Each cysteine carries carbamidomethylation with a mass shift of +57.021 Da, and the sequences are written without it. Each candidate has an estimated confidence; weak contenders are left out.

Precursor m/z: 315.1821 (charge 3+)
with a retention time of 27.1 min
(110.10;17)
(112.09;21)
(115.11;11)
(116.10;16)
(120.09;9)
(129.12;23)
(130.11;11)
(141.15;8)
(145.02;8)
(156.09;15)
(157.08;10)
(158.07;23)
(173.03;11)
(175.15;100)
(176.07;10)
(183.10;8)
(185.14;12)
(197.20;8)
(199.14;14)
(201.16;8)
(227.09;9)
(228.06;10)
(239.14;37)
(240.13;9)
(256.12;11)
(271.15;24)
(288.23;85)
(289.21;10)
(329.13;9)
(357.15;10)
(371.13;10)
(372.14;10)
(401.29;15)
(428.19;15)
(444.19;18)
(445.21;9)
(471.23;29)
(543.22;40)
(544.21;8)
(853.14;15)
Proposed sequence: VRDGDIIR [0.99]
Modifications: none
Monoisotopic mass: 942.5247 Da
Explained intensity: 53%
Bonds covered: 6 of 7
From protein: Phosphogluconate dehydratase (edd, P0ADF7)
Taxon: Escherichia coli
Order taken from the database: V1-R2
Labelled peaks: {"y1-17": 158.07, "y1": 175.15, "y3^2": 201.16, "b2-17": 239.14, "b2": 256.12, "y2-17": 271.15, "y2": 288.23, "b6^2": 329.13, "b3": 371.13, "y3": 401.29, "b4": 428.19, "b5": 543.22, "b5 iso1": 544.21}

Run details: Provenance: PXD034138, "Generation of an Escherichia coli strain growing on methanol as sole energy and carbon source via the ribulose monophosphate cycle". Sample from Escherichia coli. Sample conditions: material: cells. The digestion used trypsin. Instrument = Orbitrap Fusion Lumos. Fragment m/z values are accurate only to about 0.5.